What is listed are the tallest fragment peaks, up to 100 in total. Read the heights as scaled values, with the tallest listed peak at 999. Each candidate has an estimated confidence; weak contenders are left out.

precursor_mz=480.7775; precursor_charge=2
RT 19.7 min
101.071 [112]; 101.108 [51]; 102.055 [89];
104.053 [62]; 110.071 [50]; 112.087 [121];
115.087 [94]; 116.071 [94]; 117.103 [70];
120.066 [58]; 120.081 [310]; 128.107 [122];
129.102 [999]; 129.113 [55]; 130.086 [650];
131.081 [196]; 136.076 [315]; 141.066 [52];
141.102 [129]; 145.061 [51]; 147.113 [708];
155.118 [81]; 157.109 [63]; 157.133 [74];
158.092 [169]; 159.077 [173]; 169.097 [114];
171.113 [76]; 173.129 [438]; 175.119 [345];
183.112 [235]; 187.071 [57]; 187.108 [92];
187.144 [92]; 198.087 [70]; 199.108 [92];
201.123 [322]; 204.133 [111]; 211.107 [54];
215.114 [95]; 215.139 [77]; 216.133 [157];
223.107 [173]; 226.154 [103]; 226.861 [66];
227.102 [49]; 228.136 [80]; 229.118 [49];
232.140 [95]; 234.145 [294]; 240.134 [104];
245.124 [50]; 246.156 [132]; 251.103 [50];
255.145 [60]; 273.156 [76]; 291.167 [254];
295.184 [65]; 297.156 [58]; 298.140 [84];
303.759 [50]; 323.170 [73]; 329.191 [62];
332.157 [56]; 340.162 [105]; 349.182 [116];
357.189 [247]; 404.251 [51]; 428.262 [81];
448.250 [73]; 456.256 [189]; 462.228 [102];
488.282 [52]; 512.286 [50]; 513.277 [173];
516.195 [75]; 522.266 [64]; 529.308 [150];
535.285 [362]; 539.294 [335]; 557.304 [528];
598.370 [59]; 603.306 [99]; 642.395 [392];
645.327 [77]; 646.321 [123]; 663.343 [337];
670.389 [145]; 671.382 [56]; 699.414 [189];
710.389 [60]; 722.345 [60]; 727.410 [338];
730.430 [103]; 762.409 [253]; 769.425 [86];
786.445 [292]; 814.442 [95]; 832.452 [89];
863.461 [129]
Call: RAEVTLGSK (prob. 99%)
Calculated mass: 959.5400 Da
Precursor mass error: +0.5 ppm
Intensity explained: 44%
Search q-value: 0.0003
Protein match: Sorbitol dehydrogenase (Sord1, Q960H1)
Species: Drosophila melanogaster
Precursor neutral mass: 959.540 Da
Order taken from the database: R1-E3
Assigned peaks:
147.113	y_1
234.145	y_2
291.167	y_3
404.251	y_4
357.189	b_3
456.256	b_4
557.304	b_5
670.389	b_6
727.410	b_7
814.442	b_8
129.102	y_1-H2O
130.086	y_1-NH3
216.133	y_2-H2O
273.156	y_3-H2O
340.162	b_3-NH3
539.294	b_5-H2O
710.389	b_7-NH3
129.113	a_1
329.191	a_3
428.262	a_4
529.308	a_5
642.395	a_6
699.414	a_7
786.445	a_8
101.108	imm(K)
102.055	imm(E)
112.087	imm(R-NH3)

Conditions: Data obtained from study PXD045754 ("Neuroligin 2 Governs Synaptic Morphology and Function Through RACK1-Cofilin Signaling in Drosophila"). The sample was obtained from Drosophila melanogaster. The study asks how Drosophila Neuroligin 2 (DNlg2) controls F-actin assembly at the neuromuscular junction. Mass spectrometry was used to find DNlg2-interacting proteins. One experiment used GFP-Trap pull-down of EGFP-tagged DNlg2 against a GFP-only control. The other used GST pull-downs of the extracellular and intracellular DNlg2 fragments incubated with adult fly head lysate. Conditions of this sample: extract: affinity pull-down. The proteins underwent trypsin digestion. Spectra were acquired by HCD fragmentation; the instrument was Q Exactive.